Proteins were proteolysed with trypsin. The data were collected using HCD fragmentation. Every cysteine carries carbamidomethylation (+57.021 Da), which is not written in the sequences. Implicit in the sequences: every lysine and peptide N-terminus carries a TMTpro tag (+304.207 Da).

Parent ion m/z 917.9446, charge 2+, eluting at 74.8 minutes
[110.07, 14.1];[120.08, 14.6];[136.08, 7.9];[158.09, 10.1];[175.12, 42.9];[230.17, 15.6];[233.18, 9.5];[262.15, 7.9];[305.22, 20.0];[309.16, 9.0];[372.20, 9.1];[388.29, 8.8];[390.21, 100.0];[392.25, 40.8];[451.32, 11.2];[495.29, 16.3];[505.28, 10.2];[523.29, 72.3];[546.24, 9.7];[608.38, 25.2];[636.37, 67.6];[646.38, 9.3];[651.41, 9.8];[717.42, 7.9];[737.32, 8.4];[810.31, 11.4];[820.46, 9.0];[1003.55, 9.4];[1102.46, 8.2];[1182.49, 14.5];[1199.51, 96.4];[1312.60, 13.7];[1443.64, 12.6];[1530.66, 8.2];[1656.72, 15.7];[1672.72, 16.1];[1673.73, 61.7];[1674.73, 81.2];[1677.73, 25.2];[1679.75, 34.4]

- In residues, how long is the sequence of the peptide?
  It has 13 residues.

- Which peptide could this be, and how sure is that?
  SMIPSFMTMDQSR (0.99)

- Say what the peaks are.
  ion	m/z
F immonium	120.08
y1-NH3	158.09
y1	175.12
y2	262.15
tag ion	305.22
y3-H2O	372.20
y3	390.21
b1	392.25
a2	495.29
b2-H2O	505.28
b2	523.29
a3	608.38
b3	636.37
y6	737.32
b5	820.46
y9	1102.46
y10-NH3	1182.49
y10	1199.51
y11	1312.60
y12	1443.64

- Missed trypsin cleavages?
  Missed cleavages: none.

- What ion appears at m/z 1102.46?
  The peak at m/z 1102.46 is assigned to y9, which represents the last 9 residues (SFMTMDQSR), charge 1+.

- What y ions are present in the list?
  y1, y2, y3, y6, y9, y10, y11 and y12.